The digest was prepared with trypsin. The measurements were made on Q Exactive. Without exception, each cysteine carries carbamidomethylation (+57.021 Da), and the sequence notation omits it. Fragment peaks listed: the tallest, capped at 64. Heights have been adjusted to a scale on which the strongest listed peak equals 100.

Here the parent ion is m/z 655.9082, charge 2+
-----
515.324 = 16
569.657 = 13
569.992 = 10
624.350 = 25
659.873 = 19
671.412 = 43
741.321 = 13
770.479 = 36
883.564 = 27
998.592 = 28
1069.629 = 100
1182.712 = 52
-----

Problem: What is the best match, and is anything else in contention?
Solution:
#1 KLADLVGVTLGPK [confident]

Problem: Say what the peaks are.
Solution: 515.324: y5, 671.412: y7, 770.479: y8, 883.564: y9, 998.592: y10, 1069.629: y11, 1182.712: y12

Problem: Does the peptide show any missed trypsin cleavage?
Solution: 1, located after K1.

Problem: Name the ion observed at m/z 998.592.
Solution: m/z 998.592 = y10; the last 10 residues (DLVGVTLGPK), charge 1+.